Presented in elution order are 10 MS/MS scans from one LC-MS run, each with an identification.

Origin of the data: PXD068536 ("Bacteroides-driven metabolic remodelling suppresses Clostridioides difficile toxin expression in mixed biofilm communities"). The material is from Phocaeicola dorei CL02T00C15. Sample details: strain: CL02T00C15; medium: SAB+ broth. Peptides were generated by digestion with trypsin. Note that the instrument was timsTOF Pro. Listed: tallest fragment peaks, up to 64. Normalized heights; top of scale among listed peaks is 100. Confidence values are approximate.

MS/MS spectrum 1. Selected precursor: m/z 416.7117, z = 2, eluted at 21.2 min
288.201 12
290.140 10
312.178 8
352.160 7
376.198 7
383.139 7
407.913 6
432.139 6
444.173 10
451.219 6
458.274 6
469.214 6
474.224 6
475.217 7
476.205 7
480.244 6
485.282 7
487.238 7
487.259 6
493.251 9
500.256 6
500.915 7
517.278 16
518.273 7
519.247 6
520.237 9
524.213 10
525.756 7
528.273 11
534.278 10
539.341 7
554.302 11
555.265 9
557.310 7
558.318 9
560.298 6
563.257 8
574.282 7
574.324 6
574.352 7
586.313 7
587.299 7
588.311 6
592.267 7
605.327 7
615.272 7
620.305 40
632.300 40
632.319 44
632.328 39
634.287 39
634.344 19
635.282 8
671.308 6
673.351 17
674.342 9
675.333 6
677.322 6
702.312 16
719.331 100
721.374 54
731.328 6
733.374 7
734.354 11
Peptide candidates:
- ISDNDIR, probability 95%
Monoisotopic mass: 831.4086 Da; Precursor error: +0.2 ppm
Peak assignments:
  288.201 y2
  432.139 int. SDND
  517.278 y4
  615.272 y5-NH3
  632.300 y5
  702.312 y6-NH3
  719.331 y6

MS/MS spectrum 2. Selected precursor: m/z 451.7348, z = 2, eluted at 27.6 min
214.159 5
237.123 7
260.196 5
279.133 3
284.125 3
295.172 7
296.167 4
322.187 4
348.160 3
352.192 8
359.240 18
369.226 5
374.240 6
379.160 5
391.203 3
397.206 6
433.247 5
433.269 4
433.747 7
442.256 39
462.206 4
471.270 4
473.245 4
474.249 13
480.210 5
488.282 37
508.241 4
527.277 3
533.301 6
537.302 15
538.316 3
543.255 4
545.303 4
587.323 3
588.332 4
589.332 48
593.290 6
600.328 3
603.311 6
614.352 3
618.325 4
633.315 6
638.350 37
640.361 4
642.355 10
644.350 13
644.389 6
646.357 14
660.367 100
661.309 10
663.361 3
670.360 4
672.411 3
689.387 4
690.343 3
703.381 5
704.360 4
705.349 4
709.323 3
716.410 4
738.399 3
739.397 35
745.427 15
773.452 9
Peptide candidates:
- YTTYNLK, probability 99%
Monoisotopic mass: 901.4545 Da; Precursor error: +0.6 ppm
Peak assignments:
  237.123 a2
  260.196 y2
  374.240 y3
  537.302 y4
  638.350 y5
  739.397 y6

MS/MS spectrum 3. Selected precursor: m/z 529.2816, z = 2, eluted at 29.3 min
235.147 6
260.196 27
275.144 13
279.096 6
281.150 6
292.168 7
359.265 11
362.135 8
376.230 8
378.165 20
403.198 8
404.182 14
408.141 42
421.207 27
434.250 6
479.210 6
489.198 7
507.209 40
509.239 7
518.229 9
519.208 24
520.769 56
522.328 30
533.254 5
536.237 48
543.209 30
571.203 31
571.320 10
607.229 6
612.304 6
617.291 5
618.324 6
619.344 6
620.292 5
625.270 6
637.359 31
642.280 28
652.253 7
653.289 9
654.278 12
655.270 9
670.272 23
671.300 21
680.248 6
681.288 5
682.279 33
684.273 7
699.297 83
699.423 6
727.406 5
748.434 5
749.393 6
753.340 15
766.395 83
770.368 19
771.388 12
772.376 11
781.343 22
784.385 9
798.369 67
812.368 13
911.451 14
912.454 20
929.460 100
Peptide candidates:
- KYEDYVLK, probability 99%
Monoisotopic mass: 1056.5492 Da; Precursor error: -0.5 ppm
Peak assignments:
  260.196 y2
  279.096 int. DY
  292.168 b2
  359.265 y3
  378.165 int. DYV
  403.198 b3-H2O
  404.182 b3-NH3
  408.141 int. YED
  421.207 b3
  507.209 int. EDYV
  518.229 b4-H2O
  519.208 b4-NH3
  520.769 parent-NH3 2+
  522.328 y4
  536.237 b4
  571.203 int. YEDY
  619.344 y5-H2O
  637.359 y5
  671.300 a5
  681.288 b5-H2O
  682.279 b5-NH3
  699.297 b5
  766.395 y6
  770.368 a6
  781.343 b6-NH3
  798.369 b6
  911.451 b7
  929.460 y7

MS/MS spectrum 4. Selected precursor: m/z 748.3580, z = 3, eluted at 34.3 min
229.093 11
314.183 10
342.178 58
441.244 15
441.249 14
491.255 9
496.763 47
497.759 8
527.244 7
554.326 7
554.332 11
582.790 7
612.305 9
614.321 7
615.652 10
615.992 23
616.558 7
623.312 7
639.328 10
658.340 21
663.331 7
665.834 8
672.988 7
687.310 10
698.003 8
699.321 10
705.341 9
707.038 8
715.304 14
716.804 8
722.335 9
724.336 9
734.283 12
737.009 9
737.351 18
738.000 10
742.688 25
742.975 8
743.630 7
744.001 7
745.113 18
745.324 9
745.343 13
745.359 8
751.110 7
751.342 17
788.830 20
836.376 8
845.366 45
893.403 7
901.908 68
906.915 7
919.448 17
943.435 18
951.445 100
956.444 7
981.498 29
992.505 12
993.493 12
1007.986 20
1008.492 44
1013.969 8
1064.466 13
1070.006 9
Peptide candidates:
- NNIVLLM[Oxidation]GHGNPDENYNANK, probability 90%
Monoisotopic mass: 2242.0437 Da; Precursor error: +3.8 ppm
Peak assignments:
  229.093 b2
  314.183 a3
  342.178 b3
  441.244 b4
  554.332 b5
  715.304 y13 2+
  742.688 parent-NH3 3+
  788.830 y14 2+
  836.376 y15-H2O 2+
  845.366 y15 2+
  893.403 y16-NH3 2+
  901.908 y16 2+
  919.448 y17-CH4SO 2+
  951.445 y17 2+
  956.444 b17 2+
  1007.986 y18 2+
  1008.492 y18 2+ isotope
  1064.466 y9

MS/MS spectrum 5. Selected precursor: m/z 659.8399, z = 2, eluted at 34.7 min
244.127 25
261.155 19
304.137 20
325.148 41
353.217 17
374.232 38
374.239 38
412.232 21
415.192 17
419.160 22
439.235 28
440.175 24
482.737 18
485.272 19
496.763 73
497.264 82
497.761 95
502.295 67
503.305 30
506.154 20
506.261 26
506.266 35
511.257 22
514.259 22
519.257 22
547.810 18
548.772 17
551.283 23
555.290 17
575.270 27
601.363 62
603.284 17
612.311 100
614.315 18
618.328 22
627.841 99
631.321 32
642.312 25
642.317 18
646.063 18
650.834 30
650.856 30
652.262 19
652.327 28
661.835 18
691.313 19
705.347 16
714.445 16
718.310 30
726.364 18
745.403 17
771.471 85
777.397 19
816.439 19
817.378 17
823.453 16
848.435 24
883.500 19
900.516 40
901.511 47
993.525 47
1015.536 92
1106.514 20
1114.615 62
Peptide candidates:
- GM[Oxidation]VDEGLVQINK, probability 99%
Monoisotopic mass: 1317.6599 Da; Precursor error: +4.1 ppm
Peak assignments:
  244.127 y2-NH3
  261.155 y2
  304.137 b3
  374.239 y3
  419.160 b4
  485.272 y4-NH3
  502.295 y4
  601.363 y5
  627.841 parent-CH4SO 2+
  631.321 y11 2+
  650.834 parent-H2O 2+
  714.445 y6
  718.310 b7
  771.471 y7
  817.378 b8
  883.500 y8-NH3
  900.516 y8
  1015.536 y9
  1114.615 y10

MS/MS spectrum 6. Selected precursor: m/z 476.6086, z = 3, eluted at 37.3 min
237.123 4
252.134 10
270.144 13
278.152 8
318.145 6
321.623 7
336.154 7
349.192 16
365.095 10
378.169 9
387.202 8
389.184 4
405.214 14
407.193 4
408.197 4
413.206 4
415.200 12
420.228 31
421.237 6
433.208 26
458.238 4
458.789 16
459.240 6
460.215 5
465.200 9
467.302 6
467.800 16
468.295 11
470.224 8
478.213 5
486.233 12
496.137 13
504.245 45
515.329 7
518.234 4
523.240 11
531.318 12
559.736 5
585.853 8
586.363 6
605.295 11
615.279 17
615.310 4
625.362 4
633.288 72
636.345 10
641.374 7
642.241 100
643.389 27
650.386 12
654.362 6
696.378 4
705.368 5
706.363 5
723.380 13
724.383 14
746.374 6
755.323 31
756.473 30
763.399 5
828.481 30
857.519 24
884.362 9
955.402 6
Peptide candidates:
- GAETLKPSIDLVGK, probability 90%
Monoisotopic mass: 1426.8031 Da; Precursor error: +0.6 ppm; Source protein: Alkyl hydroperoxide reductase C (ahpC, A0A5C6KXB7)
Peak assignments:
  349.192 b7 2+
  531.318 y5
  585.853 y11 2+
  641.374 y12-H2O 2+
  650.386 y12 2+
  828.481 y8

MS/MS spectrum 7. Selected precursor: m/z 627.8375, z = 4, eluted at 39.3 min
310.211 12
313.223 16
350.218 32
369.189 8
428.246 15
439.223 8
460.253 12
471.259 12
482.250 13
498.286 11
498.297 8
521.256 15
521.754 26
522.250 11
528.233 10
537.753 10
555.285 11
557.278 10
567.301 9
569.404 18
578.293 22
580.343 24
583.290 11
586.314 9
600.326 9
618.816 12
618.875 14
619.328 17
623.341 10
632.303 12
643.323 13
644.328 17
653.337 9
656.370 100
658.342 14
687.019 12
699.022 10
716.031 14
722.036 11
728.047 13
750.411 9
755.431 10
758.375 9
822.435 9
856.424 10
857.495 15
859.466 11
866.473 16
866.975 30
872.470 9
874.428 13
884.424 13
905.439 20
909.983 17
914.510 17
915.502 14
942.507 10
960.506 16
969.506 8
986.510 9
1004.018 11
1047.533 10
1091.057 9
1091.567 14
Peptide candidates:
- LTISSSTSNNSFHIQNAHPVILK, probability 90%
Monoisotopic mass: 2507.3132 Da; Precursor error: +3.0 ppm; Source protein: Lipoprotein (DWW04_02480, A0A0K2HDP7)
Peak assignments:
  310.211 b3-H2O
  569.404 y5
  623.341 parent-H2O 4+
  866.473 y15 2+
  866.975 y15 2+ isotope
  874.428 b9-NH3
  909.983 y16 2+
  960.506 y17 2+
  1004.018 y18 2+
  1047.533 y19 2+
  1091.057 y20 2+
  1091.567 y20 2+ isotope

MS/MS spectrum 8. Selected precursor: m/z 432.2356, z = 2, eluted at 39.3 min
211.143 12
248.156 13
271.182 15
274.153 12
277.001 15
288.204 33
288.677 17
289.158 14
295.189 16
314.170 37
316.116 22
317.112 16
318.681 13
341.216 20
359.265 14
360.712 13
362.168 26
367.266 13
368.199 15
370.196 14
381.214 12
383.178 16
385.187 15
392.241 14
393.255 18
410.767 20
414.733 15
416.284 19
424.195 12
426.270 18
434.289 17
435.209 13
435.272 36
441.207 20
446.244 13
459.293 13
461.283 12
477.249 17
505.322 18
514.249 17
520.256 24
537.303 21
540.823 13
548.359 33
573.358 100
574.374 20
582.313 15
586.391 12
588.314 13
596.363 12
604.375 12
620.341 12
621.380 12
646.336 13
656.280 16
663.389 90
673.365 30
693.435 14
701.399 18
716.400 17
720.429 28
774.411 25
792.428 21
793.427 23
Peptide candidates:
- AEDLFLR, probability 95%
Monoisotopic mass: 862.4549 Da; Precursor error: +2.1 ppm
Peak assignments:
  288.204 y2
  316.116 b3
  435.272 y3
  548.359 y4
  663.389 y5
  774.411 y6-H2O
  792.428 y6

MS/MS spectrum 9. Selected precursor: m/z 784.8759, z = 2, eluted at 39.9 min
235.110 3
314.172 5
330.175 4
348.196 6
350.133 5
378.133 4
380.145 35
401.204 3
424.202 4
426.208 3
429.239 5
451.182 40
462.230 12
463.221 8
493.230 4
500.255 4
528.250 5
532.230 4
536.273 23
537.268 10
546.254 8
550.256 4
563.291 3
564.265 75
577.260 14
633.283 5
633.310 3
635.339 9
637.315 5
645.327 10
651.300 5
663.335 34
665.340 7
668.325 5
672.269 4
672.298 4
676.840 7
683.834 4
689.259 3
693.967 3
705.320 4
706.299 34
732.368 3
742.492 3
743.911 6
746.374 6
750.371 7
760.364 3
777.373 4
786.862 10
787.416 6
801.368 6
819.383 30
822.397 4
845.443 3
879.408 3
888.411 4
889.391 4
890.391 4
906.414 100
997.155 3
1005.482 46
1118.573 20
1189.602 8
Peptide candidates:
- TDYALVSLEDSNNK, probability 99%
Monoisotopic mass: 1567.7366 Da; Precursor error: +0.4 ppm
Peak assignments:
  350.133 int. DYA
  380.145 b3
  451.182 b4
  462.230 y4
  463.221 int. DYAL
  536.273 a5
  546.254 b5-H2O
  564.265 b5
  577.260 y5
  635.339 a6
  645.327 b6-H2O
  663.335 b6
  668.325 y12-NH3 2+
  676.840 y12 2+
  706.299 y6
  750.371 b7
  801.368 y7-H2O
  819.383 y7
  845.443 b8-H2O
  888.411 y8-H2O
  889.391 y8-NH3
  906.414 y8
  1005.482 y9
  1118.573 y10
  1189.602 y11

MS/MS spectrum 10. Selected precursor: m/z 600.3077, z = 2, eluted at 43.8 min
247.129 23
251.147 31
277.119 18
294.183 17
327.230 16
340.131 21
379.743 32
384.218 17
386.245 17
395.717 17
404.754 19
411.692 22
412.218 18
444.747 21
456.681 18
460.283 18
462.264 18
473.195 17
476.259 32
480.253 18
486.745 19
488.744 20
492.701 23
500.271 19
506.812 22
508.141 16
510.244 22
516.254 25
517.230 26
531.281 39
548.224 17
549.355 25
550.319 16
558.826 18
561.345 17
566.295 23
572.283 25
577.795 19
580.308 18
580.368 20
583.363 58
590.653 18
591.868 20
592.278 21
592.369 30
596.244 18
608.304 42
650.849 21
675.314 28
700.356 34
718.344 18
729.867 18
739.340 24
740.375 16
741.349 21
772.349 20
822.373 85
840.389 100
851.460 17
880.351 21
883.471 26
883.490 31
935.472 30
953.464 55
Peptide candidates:
- HLIDEMTIVE, probability 98%
Monoisotopic mass: 1198.5904 Da; Precursor error: +8.7 ppm
Peak assignments:
  247.129 y2
  251.147 b2
  411.692 b7-H2O 2+
  580.308 a5
  608.304 b5
  739.340 b6
  822.373 b7-H2O
  840.389 b7
  935.472 b8-H2O
  953.464 b8